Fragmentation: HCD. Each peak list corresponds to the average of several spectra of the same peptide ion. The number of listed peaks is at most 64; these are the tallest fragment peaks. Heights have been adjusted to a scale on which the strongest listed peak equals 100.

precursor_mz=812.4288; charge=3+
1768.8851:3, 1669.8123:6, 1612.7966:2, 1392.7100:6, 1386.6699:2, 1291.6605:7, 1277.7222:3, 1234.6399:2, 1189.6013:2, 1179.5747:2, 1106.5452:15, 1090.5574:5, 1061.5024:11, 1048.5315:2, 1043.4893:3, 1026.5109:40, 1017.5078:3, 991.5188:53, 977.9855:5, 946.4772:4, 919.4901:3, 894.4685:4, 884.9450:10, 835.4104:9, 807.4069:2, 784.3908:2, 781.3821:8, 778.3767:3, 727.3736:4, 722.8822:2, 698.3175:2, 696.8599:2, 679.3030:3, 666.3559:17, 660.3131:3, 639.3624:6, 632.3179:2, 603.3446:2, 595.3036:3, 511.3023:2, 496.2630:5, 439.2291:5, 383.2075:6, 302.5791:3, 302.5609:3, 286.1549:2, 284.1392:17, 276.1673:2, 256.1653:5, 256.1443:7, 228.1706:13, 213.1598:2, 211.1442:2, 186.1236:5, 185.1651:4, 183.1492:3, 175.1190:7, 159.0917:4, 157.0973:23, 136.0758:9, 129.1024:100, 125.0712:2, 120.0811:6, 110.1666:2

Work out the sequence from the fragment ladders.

A neutral mass of 2434.265 Da follows from the precursor at m/z 812.4288 with charge 3+.

y series read C-terminus first; origin at water plus a proton (19.018):
y1 175.1190: +156.1012 = R
y2 276.1673: +101.0483 = T
y3 439.2291: +163.0618 = Y
y5 666.3559: +227.1268 = a gap that may be A + R, or L/I + N, or Q + V (this step gives no order)
y6 781.3821: +115.0262 = D
y7 894.4685: +113.0864 = L/I
y8 991.5188: +97.0503 = P
y9 1106.5452: +115.0264 = D
y10 1234.6399: +128.0947 = K
y11 1291.6605: +57.0206 = G
y12 1392.7100: +101.0495 = T
y14 1612.7966: +220.0866 = a gap that may be G + Y (this step gives no order)
y15 1669.8123: +57.0157 = G
y16 1768.8851: +99.0728 = V
Difference between MH+ and the last y ion: 666.39 = a stretch of undetermined residues

Start at 1.007 (a proton) and follow the b series from the N-terminus:
b ion 157.0973: +156.0900 = a gap that may be R, or G + V (this step gives no order)
b ion 256.1653: +99.0680 = V

From b 256.1653, y 1768.8851 and the neutral mass: 411.23 = a stretch of undetermined residues

Combined: <gap 156.0900>V<gap 411.23>VG<gap 220.0866>TGKDPLD<gap 227.1268>YTR. These steps give only the mass of each gap. L is written for L/I.

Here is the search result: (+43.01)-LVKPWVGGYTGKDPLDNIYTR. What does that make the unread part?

156.0900 Da is (+43.01)-L, whose residues add up to 156.090.
411.23 Da is KPW, whose residues add up to 411.227.
220.0866 Da is GY, whose residues add up to 220.085.
227.1268 Da is NI, whose residues add up to 227.127.
Peptide mass: 2434.264 Da (calculated).

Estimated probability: 0.98
Peak identities: 129.1024 a1; 136.0758 immonium Y; 157.0973 b1; 159.0917 immonium W; 175.1190 y1; 183.1492 internal-PL-CO; 186.1236 internal-GK; 211.1442 internal-PL; 228.1706 a2; 256.1443 internal-PW-CO; 256.1653 b2; 276.1673 y2; 284.1392 internal-PW; 286.1549 internal-WV; 383.2075 internal-PWV; 439.2291 y3; 496.2630 y8(2+); 511.3023 internal-VKPW; 660.3131 internal-PWVGGY; 666.3559 y5; 696.8599 y12(2+); 722.8822 b13(2+); 727.3736 y19(3+); 781.3821 y6; 835.4104 y15(2+); 884.9450 y16(2+); 894.4685 y7; 977.9855 y17(2+); 991.5188 y8; 1017.5078 y18-H2O(2+); 1026.5109 y18(2+); 1090.5574 y19(2+); 1106.5452 y9; 1234.6399 y10; 1291.6605 y11; 1392.7100 y12; 1612.7966 y14; 1669.8123 y15; 1768.8851 y16